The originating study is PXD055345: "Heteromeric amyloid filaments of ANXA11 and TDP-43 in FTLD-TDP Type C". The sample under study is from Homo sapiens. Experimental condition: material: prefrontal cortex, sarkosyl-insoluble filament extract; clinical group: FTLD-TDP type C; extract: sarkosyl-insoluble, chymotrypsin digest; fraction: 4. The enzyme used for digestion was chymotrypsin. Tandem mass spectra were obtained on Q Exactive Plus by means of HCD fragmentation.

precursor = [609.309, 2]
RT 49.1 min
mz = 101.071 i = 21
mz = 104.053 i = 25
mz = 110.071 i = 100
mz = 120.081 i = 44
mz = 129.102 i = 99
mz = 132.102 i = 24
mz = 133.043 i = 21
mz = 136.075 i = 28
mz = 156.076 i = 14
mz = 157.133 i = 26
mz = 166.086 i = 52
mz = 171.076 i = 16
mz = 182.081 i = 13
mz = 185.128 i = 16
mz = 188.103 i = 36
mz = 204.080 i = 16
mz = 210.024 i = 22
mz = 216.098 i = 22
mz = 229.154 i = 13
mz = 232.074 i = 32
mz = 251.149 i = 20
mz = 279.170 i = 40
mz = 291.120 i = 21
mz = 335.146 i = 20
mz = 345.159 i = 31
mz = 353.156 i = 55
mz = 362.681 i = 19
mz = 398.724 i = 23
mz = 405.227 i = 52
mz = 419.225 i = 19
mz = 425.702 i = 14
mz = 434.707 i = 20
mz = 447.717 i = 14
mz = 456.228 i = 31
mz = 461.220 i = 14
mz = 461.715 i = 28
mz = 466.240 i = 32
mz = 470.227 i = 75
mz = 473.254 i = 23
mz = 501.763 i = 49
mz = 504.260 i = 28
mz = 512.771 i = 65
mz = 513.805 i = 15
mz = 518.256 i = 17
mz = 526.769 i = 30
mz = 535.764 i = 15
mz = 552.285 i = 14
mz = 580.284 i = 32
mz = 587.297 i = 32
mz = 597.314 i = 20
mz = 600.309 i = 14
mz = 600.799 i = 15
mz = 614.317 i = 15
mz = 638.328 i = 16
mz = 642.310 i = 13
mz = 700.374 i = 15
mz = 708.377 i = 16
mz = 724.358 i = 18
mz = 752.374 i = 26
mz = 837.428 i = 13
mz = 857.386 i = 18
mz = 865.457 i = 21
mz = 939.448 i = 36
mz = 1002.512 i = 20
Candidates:
- NTHLNKC[Carbamidomethyl]ALF (prob. 0.99)
PTMs: carbamidomethylation on C7
Chemical formula: C53H84N16O15S
Calculated monoisotopic mass: 1216.6023 Da
Explained intensity: 59%
Taxon: Homo sapiens
Precursor neutral mass: 1216.603 Da
Fragment matches: immonium H 110.071, immonium F 120.081, immonium C(cam) 133.043, AL-CO internal 157.133, y1 166.086, AL internal 185.128, a2 188.103, C[Carbamidomethyl]A-CO internal 204.080, b2 216.098, C[Carbamidomethyl]A internal 232.074, HL internal 251.149, y2 279.170, b3-H2O 335.146, C[Carbamidomethyl]AL internal 345.159, b3 353.156, b7-H2O 2+ 425.702, b7 2+ 434.707, b8-H2O 2+ 461.220, b8-NH3 2+ 461.715, b4 466.240, b8 2+ 470.227, KC[Carbamidomethyl]AL internal 473.254, y8 2+ 501.763, b9-NH3 2+ 518.256, b9 2+ 526.769, y9 2+ 552.285, b5 580.284, p-H2O 2+ 600.309, p-NH3 2+ 600.799, y5 638.328, b6 708.377, y6 752.374, y7 865.457, b8 939.448, y8 1002.512